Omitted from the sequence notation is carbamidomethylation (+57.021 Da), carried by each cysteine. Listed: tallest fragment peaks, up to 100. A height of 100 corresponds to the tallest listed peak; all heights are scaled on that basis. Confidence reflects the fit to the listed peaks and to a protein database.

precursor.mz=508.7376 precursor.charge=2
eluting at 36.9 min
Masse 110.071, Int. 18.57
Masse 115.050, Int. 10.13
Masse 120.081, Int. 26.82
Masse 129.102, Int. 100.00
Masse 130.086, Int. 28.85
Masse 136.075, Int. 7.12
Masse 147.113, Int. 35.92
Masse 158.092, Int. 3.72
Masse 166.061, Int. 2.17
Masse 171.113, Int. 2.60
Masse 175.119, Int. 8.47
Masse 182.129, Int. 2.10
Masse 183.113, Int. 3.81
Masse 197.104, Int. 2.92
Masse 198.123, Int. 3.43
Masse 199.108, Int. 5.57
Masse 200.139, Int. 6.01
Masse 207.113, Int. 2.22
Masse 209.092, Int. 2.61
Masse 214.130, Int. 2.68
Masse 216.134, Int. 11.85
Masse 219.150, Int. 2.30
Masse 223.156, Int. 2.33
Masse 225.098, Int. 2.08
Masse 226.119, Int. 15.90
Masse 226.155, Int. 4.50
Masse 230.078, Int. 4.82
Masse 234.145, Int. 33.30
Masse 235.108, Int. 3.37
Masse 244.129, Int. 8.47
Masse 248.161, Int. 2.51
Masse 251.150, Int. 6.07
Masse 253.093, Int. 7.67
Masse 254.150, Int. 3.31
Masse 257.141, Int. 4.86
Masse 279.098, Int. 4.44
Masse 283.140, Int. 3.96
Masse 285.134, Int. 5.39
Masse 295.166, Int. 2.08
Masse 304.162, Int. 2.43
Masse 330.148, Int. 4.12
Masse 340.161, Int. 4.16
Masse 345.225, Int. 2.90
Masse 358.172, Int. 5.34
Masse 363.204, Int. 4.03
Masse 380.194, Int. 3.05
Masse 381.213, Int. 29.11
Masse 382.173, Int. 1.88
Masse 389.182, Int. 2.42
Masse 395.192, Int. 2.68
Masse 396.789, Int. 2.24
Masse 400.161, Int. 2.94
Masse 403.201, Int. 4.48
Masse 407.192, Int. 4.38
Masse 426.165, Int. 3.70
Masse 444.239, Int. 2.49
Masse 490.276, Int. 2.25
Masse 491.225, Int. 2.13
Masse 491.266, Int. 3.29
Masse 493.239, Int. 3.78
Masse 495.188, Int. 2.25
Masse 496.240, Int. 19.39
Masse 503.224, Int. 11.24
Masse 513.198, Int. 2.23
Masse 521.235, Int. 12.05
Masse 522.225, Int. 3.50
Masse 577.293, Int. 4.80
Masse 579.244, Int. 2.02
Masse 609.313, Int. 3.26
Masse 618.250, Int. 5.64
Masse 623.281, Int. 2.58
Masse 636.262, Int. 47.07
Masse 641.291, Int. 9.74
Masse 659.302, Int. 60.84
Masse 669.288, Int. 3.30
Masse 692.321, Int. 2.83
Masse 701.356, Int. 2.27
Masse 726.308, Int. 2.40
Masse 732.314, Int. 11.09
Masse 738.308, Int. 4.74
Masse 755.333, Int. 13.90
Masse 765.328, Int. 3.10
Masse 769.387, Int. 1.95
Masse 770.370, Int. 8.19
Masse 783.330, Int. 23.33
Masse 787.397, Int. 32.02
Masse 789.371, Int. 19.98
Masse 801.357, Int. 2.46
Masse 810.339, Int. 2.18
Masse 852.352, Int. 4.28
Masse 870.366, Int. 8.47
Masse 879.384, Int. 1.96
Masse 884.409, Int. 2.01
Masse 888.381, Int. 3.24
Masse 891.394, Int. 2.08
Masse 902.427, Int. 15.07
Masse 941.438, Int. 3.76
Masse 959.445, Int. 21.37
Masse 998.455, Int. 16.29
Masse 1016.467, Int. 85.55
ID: GGDKYDFSK 99%
PTMs: none
Formula: C45H65N11O16
Calculated mass: 1015.4611 Da
Share of listed intensity explained: 73%
Bonds covered: 8 of 8
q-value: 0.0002
Annotated peaks: 115.050 = b2, 120.081 = imm. F, 129.102 = y1-H2O, 130.086 = y1-NH3, 136.075 = imm. Y, 147.113 = y1, 207.113 = int(FS-CO), 216.134 = y2-H2O, 230.078 = b3, 234.145 = y2, 235.108 = int(FS), 244.129 = int(DK), 279.098 = int(YD), 340.161 = b4-H2O, 358.172 = b4, 363.204 = y3-H2O, 381.213 = y3, 407.192 = int(DKY), 426.165 = int(YDF), 493.239 = a5, 496.240 = y4, 503.224 = b5-H2O, 513.198 = int(YDFS), 521.235 = b5, 618.250 = b6-H2O, 636.262 = b6, 641.291 = y5-H2O, 659.302 = y5, 755.333 = a7, 769.387 = y6-H2O, 770.370 = y6-NH3, 783.330 = b7, 787.397 = y6, 852.352 = b8-H2O, 870.366 = b8, 884.409 = y7-H2O, 902.427 = y7, 941.438 = y8-H2O, 959.445 = y8, 1016.467 = precursor

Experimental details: The protease here was trypsin. Instrument: Orbitrap Exploris 480.